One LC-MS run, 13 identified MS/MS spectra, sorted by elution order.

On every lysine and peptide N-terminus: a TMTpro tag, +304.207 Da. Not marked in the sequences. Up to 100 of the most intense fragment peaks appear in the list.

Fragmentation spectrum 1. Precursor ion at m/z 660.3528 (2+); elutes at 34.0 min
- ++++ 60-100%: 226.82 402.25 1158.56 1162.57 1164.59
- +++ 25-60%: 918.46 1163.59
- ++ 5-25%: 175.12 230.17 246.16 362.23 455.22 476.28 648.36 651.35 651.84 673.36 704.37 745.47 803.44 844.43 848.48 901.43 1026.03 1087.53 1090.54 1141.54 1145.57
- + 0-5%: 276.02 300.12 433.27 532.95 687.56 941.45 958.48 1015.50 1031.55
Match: GNGNGVDLNR (confidence 0.99)
Matched intensity: 31%
Organism: Bdellovibrio bacteriovorus
Precursor neutral mass: 1318.691 Da
Fragment assignments:
y3	402.25
b7	918.46
y1	175.12
precursor-NH3 2+	651.84
b5	704.37
precursor-H2O 2+	651.35
y8	844.43
b6	803.44
y6	673.36
b7-NH3	901.43
b2	476.28
b1	362.23
b8	1031.55
y9-NH3	941.45
y9	958.48

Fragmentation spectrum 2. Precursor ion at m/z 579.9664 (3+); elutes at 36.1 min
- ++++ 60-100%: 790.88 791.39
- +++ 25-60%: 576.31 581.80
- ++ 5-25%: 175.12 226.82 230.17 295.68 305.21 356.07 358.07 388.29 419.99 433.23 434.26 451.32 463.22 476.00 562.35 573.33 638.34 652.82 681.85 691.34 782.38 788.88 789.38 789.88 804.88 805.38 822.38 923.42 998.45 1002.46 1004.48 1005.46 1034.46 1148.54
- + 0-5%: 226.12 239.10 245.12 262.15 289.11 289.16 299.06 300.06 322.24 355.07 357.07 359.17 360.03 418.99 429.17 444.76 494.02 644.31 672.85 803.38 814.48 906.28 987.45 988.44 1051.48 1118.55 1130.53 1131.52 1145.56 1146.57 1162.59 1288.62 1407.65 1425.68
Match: ERPQTMDISNSR (confidence 0.99)
Matched intensity: 37%
Organism: Bdellovibrio bacteriovorus
Precursor neutral mass: 1736.877 Da
Fragment assignments:
y5	576.31
b7 2+	581.80
y10	1148.54
b2-NH3	573.33
y1	175.12
whole tag	305.21
y6	691.34
y8	923.42
y7	822.38
y4	463.22
b9 2+	681.85
y9-NH3	1034.46
b1	434.26
b8 2+	638.34
b2 2+	295.68
y11 2+	652.82
y2-NH3	245.12
y9	1051.48
y2	262.15
b9-H2O 2+	672.85
y11-NH3 2+	644.31
y3-NH3	359.17
y10-H2O	1130.53
int SNS	289.11
b7-NH3 iso1	1146.57
b7-NH3	1145.56
b7	1162.59

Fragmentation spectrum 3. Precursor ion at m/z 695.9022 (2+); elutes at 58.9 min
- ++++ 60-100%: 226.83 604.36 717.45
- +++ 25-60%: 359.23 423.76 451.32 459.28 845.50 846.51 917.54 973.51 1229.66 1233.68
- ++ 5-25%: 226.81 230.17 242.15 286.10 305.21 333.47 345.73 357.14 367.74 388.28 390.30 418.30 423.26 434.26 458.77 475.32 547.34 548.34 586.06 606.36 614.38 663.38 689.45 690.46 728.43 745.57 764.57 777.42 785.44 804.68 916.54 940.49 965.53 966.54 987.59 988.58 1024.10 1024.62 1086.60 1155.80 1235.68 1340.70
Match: LGMGNYK (confidence 0.99)
Matched intensity: 19%
Organism: Bdellovibrio bacteriovorus
Precursor neutral mass: 1389.790 Da
Fragment assignments:
y1	451.32
y6	973.51
whole tag	305.21
b1	418.30
y4	785.44
b3	606.36
b5	777.42
a1	390.30
b4	663.38
b6	940.49
y3	728.43
b2	475.32
y2	614.38

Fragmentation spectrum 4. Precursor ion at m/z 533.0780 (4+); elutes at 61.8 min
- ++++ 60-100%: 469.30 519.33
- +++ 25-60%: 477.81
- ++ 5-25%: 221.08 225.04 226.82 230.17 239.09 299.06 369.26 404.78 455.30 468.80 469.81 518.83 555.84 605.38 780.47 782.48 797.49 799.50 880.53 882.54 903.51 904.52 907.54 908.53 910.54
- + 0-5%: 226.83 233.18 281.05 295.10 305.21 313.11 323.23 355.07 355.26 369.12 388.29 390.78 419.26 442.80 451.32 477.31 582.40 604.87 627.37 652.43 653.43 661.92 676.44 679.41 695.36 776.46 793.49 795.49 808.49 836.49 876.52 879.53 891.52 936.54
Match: KFPEVIQNNK (confidence 0.90)
Matched intensity: 8%
Organism: Bdellovibrio bacteriovorus
Precursor neutral mass: 2128.283 Da
Fragment assignments:
b4 2+	555.84
y5-NH3	903.51
b5 2+	605.38
b1 2+	369.26
y1	451.32
whole tag	305.21
b2 2+	442.80
y3	679.41
b6 2+	661.92

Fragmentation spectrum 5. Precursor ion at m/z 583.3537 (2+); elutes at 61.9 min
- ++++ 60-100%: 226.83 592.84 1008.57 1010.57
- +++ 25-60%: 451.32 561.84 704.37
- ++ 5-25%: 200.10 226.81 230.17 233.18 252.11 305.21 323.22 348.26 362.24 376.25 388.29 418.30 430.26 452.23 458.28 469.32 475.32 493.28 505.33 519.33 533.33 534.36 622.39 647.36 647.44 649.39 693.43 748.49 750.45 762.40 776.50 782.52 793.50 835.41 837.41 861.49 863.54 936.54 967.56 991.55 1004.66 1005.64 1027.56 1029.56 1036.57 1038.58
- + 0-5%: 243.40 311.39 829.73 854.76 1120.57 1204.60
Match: AVFAGLQR (confidence 0.90)
Matched intensity: 8%
Organism: Bdellovibrio bacteriovorus
Precursor neutral mass: 1164.693 Da
Fragment assignments:
whole tag	305.21
b5	750.45
b4	693.43
b3	622.39
b6	863.54
a1	348.26
b1	376.25
b2	475.32

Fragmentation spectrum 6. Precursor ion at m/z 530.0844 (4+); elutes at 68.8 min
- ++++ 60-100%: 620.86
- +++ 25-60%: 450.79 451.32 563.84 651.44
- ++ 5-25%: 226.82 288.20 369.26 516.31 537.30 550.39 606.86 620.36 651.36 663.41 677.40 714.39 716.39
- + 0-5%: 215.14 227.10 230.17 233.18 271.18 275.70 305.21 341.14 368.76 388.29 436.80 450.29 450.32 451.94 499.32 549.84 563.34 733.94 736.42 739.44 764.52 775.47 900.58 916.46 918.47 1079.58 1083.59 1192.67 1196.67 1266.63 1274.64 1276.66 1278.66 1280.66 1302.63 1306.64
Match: KYPENILTVK (confidence 0.99)
Matched intensity: 67%
Organism: Bdellovibrio bacteriovorus
Precursor neutral mass: 2116.308 Da
Fragment assignments:
b5 2+	620.86
b2 2+	450.79
y1	451.32
b4 2+	563.84
y3	651.44
b6 2+	677.40
y2	550.39
b1 2+	369.26
y4	764.52
int PEN	341.14
b8-H2O 2+	775.47
b7 2+	733.94
whole tag	305.21
int PE	227.10
b2	900.58
int LT	215.14
y2 2+	275.70
b3 2+	499.32

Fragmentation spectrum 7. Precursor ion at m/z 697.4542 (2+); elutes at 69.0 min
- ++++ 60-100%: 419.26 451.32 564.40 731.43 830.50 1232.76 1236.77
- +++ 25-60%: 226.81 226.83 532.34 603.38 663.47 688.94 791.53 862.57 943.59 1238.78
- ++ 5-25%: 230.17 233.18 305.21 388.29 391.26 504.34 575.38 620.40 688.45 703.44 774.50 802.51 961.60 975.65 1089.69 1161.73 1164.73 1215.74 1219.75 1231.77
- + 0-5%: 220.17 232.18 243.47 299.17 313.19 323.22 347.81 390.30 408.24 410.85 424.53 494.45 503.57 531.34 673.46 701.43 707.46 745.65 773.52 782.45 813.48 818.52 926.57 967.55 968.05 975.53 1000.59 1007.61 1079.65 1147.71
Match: NLAQVLK (confidence 0.99)
Matched intensity: 61%
Organism: Bdellovibrio bacteriovorus
Precursor neutral mass: 1392.894 Da
Fragment assignments:
b4	731.43
y1	451.32
b5	830.50
y2	564.40
b1	419.26
b3	603.38
b2	532.34
b6	943.59
y3	663.47
precursor-NH3 2+	688.94
y5	862.57
y4	791.53
y6	975.65
whole tag	305.21
a2	504.34
a4	703.44
y4-NH3	774.50
a5	802.51
a3	575.38
precursor-H2O 2+	688.45
a1	391.26
b5-NH3	813.48
b6-NH3	926.57
y4-H2O	773.52
int AQV	299.17
int LAQ	313.19

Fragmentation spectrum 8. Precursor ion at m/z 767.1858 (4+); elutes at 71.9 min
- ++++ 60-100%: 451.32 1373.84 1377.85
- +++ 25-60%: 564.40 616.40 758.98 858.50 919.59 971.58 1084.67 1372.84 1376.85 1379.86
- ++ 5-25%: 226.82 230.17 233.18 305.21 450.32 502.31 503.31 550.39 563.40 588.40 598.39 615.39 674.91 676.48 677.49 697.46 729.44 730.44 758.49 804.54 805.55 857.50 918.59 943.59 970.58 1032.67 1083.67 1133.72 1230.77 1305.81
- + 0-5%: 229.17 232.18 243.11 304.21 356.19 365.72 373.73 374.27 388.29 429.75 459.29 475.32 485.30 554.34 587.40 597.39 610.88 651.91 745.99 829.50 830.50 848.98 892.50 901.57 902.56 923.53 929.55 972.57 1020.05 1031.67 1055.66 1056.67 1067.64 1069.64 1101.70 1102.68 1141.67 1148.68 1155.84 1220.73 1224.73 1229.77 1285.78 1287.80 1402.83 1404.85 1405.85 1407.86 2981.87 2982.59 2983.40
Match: AANKNIQSFNSGDTVNVFVK (confidence 0.90)
Matched intensity: 11%
Organism: Bdellovibrio bacteriovorus
Precursor neutral mass: 3064.714 Da
Fragment assignments:
y1	451.32
whole tag	305.21
y2	550.39
y3	697.46
b7 2+	674.91
b6 2+	610.88
b5 2+	554.34
b10 2+	848.98
b14-H2O 2+	1020.05
b11 2+	892.50
Another precursor seems to contribute: PTINQLIK (2+, m/z 767.99): b2 503.31, y2 564.40, b3 616.40, y3 677.49, b4 730.44, y4 805.55, b5 858.50, y5 919.59, b6 971.58, y6 1032.67, b7 1084.67, y7 1133.72

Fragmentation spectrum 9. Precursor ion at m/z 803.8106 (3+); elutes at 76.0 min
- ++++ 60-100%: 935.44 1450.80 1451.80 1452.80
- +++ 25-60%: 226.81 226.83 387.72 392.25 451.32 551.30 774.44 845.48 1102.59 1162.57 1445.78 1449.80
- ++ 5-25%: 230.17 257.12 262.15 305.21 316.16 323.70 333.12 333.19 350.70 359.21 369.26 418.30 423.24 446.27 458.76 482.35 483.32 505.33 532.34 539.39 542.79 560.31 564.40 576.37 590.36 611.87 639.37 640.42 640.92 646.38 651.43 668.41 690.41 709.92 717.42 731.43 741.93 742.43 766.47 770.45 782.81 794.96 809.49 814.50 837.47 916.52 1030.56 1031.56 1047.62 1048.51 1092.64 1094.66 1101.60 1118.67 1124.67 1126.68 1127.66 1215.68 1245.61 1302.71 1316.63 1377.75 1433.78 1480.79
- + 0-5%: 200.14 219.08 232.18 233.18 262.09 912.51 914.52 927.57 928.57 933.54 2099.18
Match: KLDEQLM[Oxidation]IYSLK (confidence 0.90)
Matched intensity: 14%
Organism: Bdellovibrio bacteriovorus
Precursor neutral mass: 2408.410 Da
Fragment assignments:
y1	451.32
b7 2+ iso1	742.43
b5 2+	611.87
b6 2+	668.41
b7 2+	741.93
y3	651.43
y4	814.50
y2	564.40
b3 2+	483.32
whole tag	305.21
b4	1094.66
b1 2+	369.26
y5 iso1	928.57
b10-H2O 2+	914.52
y5	927.57
Another precursor seems to contribute: SIAGGFPLAGVTGR (2+, m/z 803.96): y3 333.19, b2 505.33, y6 560.31, b3 576.37, b5 690.41, y8 770.45, b6 837.47, y11 1031.56, b8 1047.62, y12 1102.59, y13 1215.68

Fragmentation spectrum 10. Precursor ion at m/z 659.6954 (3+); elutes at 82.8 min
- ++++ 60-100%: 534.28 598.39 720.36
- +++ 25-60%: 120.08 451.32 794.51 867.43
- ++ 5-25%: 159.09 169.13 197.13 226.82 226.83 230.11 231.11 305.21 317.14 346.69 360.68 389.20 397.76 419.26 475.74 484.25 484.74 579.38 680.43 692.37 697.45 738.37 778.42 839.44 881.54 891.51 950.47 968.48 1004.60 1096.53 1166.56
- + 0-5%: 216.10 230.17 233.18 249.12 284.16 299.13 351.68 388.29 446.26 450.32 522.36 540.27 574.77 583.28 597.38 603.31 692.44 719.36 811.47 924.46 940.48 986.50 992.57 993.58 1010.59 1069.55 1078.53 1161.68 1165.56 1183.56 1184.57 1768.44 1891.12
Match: NDWFTQSPVFK (confidence 0.99)
Matched intensity: 77%
Organism: Bdellovibrio bacteriovorus
Precursor neutral mass: 1976.064 Da
Fragment assignments:
y2	598.39
b2	534.28
b3	720.36
y4	794.51
y1	451.32
b4	867.43
F immonium	120.08
int PV-CO	169.13
y3	697.45
int PV	197.13
b5	968.48
W immonium	159.09
y5	881.54
y4 2+	397.76
a3	692.37
int TQ	230.11
a4	839.44
b1	419.26
b5-H2O	950.47
whole tag	305.21
int FT-H2O	231.11
y3-NH3	680.43
b7-H2O iso1	1166.56
int TQS	317.14
b6	1096.53
b7-H2O	1165.56
int SPV	284.16
int TQS-H2O	299.13
int QS	216.10
b7 iso1	1184.57
int FT	249.12
b6-H2O	1078.53
b7	1183.56
y6-NH3 iso1	993.58
y6-NH3	992.57
a5	940.48

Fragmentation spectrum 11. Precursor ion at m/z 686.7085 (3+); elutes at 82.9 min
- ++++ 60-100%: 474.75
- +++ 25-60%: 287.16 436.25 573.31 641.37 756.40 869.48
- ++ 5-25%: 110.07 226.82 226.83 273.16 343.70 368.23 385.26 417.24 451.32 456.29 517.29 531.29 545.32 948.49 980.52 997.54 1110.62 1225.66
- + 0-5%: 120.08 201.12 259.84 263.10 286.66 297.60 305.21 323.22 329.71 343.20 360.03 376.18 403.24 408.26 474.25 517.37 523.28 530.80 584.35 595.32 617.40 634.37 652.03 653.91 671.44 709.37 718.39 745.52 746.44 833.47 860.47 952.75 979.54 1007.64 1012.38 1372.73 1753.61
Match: MHLFDIQLDGQAPLR (confidence 0.99)
Matched intensity: 80%
Organism: Bdellovibrio bacteriovorus
Precursor neutral mass: 2057.104 Da
Fragment assignments:
b5 2+	474.75
b2	573.31
y6	641.37
b2 2+	287.16
y8	869.48
b1	436.25
y7	756.40
b3 2+	343.70
y9	997.54
b5	948.49
b6 2+	531.29
y3-NH3	368.23
H immonium	110.07
y11	1225.66
y9-NH3	980.52
y3	385.26
y10	1110.62
a2	545.32
b4 2+	417.24
y4	456.29
y12	1372.73
a1	408.26
F immonium	120.08
int LFD	376.18
b7 2+	595.32
y5	584.35
y9-H2O	979.54
b4	833.47
b9 2+	709.37
int FD	263.10
whole tag	305.21

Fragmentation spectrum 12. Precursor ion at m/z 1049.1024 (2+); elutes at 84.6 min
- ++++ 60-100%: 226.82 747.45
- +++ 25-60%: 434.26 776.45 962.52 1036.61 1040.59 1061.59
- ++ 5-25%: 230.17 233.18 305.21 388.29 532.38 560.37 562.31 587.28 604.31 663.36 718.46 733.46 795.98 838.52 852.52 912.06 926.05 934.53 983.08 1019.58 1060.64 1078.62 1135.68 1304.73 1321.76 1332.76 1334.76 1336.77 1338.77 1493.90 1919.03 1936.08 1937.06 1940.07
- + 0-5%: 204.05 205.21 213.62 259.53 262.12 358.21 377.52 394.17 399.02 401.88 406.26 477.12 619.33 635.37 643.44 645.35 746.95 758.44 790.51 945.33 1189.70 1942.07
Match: EQTLWVKPLFNN (confidence 0.99)
Matched intensity: 69%
Organism: Bdellovibrio bacteriovorus
Precursor neutral mass: 2096.190 Da
Fragment assignments:
b7 2+	747.45
b6	1061.59
b5	962.52
b4	776.45
y6	1036.61
precursor-NH3 2+	1040.59
b1	434.26
y5	604.31
b3	663.36
b2	562.31
b9 2+	852.52
b7	1493.90
int WVK	718.46
whole tag	305.21
b10 2+	926.05
b11 2+	983.08
y6-NH3	1019.58
y8	1321.76
a5	934.53
y7	1135.68
int VK	532.38
y5-NH3	587.28
y8-NH3	1304.73
b8 2+	795.98
b4-H2O	758.44
a1	406.26
b3-H2O	645.35
int KPL	643.44
int PLF	358.21
a3	635.37
int KPLF	790.51
y3	394.17
int FN	262.12

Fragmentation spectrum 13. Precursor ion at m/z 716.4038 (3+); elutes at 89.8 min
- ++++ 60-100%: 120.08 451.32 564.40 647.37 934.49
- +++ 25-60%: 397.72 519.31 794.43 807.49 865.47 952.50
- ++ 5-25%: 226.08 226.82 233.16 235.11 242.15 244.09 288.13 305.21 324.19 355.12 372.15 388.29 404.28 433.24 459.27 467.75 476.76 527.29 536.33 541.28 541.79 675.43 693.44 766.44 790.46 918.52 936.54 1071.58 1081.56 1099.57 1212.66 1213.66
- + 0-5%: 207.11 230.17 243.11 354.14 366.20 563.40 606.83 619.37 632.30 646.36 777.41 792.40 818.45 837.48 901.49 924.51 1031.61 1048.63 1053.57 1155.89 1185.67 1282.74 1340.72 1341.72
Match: VDQFASFLQNELK (confidence 0.99)
Matched intensity: 81%
Organism: Bdellovibrio bacteriovorus
Precursor neutral mass: 2146.190 Da
Fragment assignments:
y1	451.32
b3	647.37
F immonium	120.08
y2	564.40
b6-H2O	934.49
b6	952.50
b5	865.47
y4	807.49
b4	794.43
b2	519.31
y3	693.44
b7-H2O	1081.56
b7	1099.57
y5-NH3	918.52
b1	404.28
whole tag	305.21
a4	766.44
b8 iso1	1213.66
b8	1212.66
y3-H2O	675.43
int DQ	244.09
a7	1071.58
y4-NH3	790.46
int LQ	242.15
y5-H2O 2+	459.27
int SF	235.11
int QNE	372.15
a6	924.51
int QN	243.11
y6	1048.63
int SF-CO	207.11
int QNE-H2O	354.14
a3	619.37
a5	837.48
y6-NH3	1031.61
b4-NH3	777.41
b9 iso1	1341.72
b9	1340.72
y8	1282.74

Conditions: Source species: Bdellovibrio bacteriovorus HD100. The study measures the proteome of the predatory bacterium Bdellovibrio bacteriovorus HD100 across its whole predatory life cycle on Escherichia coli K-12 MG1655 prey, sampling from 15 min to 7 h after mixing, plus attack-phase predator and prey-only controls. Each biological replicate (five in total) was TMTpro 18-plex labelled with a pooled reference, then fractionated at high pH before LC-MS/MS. Protease used: trypsin. Recorded on Orbitrap Fusion Lumos.